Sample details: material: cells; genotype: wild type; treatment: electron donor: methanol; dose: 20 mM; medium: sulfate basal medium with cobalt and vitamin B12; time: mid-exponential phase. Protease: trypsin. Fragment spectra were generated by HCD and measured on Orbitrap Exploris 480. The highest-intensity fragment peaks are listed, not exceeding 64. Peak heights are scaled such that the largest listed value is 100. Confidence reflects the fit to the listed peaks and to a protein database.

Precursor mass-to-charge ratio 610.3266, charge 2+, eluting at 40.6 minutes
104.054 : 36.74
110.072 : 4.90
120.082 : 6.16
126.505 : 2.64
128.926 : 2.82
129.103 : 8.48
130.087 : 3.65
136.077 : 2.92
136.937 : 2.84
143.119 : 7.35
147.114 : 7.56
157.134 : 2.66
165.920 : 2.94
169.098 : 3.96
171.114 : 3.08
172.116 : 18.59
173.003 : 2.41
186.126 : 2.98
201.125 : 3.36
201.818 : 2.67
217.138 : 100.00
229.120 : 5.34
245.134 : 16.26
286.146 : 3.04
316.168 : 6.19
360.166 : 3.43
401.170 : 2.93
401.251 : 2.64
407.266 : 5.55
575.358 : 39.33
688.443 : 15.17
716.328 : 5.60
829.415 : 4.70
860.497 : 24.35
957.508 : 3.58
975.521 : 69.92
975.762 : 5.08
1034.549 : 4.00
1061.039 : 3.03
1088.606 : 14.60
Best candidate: MLDGDLPAFLK
Certainty: 0.99
Calculated monoisotopic mass: 1218.6318 Da | Mass error: +5.6 ppm | Intensity explained: 81% | Bond coverage: 7 of 10 | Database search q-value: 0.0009 | Cleavage: one end was not made by the enzyme | Order not shown by the fragments: G4-D5, P7-A8, F9-L10
Peak labels:
mz,ion
104.054,imm. M
120.082,imm. F
129.103,y1-H2O+
130.087,y1-NH3+
147.114,y1+
169.098,int. PA
201.125,int. LD-CO
217.138,a2+
229.120,int. LD
245.134,b2+
316.168,int. PAF
401.170,int. LDGD
407.266,y3+
575.358,y5+
688.443,y6+
860.497,y8+
957.508,y9-H2O+
975.521,y9+
1088.606,y10+